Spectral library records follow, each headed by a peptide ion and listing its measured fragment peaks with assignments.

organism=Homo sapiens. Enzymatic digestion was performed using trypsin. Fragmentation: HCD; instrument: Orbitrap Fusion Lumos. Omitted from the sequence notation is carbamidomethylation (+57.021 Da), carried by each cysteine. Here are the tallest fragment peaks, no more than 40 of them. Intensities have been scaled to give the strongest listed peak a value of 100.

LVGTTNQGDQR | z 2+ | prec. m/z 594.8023
101.072 7 imm Q
110.072 7
113.072 2
129.103 13
131.082 2 int(GT-CO)
136.076 5
147.114 2
152.057 11
159.076 10 int(GT)
167.056 9
175.120 14 y(1)
178.054 13
185.166 100 a(2)
197.130 3
200.103 2
210.026 7
213.160 24 b(2)
230.114 10
239.095 14
242.115 3
270.182 6 b(3)
285.010 16
287.007 3
299.063 15
303.179 50 y(2)
304.022 3
355.071 27
357.069 20
373.083 3
374.079 7
475.228 13 y(4)
479.720 3 y(9)-H2O^2+
603.285 7 y(5)
717.329 13 y(6)
818.376 13 y(7)
919.412 5
958.435 2 y(9)-H2O
959.429 3 y(9)-NH3
976.449 48 y(9)
1075.518 2 y(10)
Reliability: almost certain

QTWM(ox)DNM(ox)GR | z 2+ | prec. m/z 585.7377
101.072 21 a(1)
112.087 12 imm R-NH3
120.081 8
129.103 14
130.065 24
136.076 11
140.071 23
147.113 9
158.092 22 y(1)-NH3
159.092 100 imm W
170.060 11
175.119 67 y(1)
184.108 26
185.092 22
187.087 14
202.119 13 a(2)
212.103 38 b(2)-H2O
229.130 19
230.114 13 b(2)
232.140 19 y(2)
288.203 13
340.151 15
341.217 10
359.240 48
379.177 9 y(3)
381.155 15
399.168 14 b(3)-NH3
429.221 19 y(4)-CH4SO
493.219 24 y(4)
512.735 14
544.249 22 y(5)-CH4SO
544.733 30
576.731 13 parent-H2O^2+
608.245 34 y(5)
627.284 13
691.284 32 y(6)-CH4SO
755.280 23 y(6)
813.364 17
877.363 23 y(7)-CH4SO
941.364 14 y(7)
Reliability: almost certain

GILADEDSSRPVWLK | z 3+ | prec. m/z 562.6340
102.055 3 imm E
103.039 33
103.076 4
120.081 5
129.102 16 y(1)-H2O
130.065 8
130.086 17 y(1)-NH3
133.086 18
143.118 100 a(2)
147.065 5
147.102 2
147.113 27 y(1)
157.134 15 int(LA-CO)
159.092 16 imm W
171.113 31 b(2)
173.129 3
176.020 5
177.113 6
185.129 8 int(LA)
187.071 3 int(AD)
191.091 4
205.107 8
210.025 3
215.140 2
235.118 3
245.077 4 int(DE)
260.197 13 y(2)
271.096 5
281.063 3
284.196 7 b(3)
446.278 6 y(3)
608.818 3 y(10)^2+
642.393 3 y(5)
666.335 6 y(11)^2+
701.853 8 y(12)^2+
758.392 5 y(13)^2+
957.425 4
1143.500 4
1256.589 5
1369.663 2
Reliability: almost certain